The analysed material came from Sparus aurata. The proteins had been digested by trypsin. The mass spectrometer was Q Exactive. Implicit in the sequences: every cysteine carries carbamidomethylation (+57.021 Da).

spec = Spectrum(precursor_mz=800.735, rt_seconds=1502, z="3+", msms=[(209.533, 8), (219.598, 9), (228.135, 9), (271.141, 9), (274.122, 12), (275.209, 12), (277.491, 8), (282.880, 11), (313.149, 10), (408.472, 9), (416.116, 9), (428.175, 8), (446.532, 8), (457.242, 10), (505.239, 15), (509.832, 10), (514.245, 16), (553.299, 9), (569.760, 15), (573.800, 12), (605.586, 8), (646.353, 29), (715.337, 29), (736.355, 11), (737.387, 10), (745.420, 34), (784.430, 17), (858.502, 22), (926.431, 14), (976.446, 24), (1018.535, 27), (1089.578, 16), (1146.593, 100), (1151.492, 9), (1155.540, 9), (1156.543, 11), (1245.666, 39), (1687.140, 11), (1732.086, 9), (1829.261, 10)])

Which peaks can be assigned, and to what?
* 275.21 = y2+
* 646.35 = y5+
* 745.42 = y6+
* 858.50 = y7+
* 1018.54 = y8+
* 1089.58 = y9+
* 1146.59 = y10+
* 573.80 = y10++
* 1245.67 = y11+
* 271.14 = b3+
* 715.34 = b7+
* 926.43 = b9+
* 514.25 = b10++
* 1155.54 = b11+
* 505.24 = b10-H2O++
* 569.76 = b11-NH3++
* 228.14 = int(QV)
* 274.12 = int(CI)
* 313.15 = int(PNT)
* 428.18 = int(DPNT)
* 1156.54 = b11+ 13C

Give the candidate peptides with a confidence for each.
AAQNSKDPNTQVGACIVNQEKK [high, 99%]

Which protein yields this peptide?
Deoxycytidylate deaminase (LOC115581070, A0A671W2G8), residues 11 to 32.

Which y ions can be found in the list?
y2, y5, y6, y7, y8, y9, y10 and y11.

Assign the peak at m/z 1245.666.
The signal at m/z 1245.666 corresponds to y11+, namely the last 11 residues (VGACIVNQEKK), charge 1+.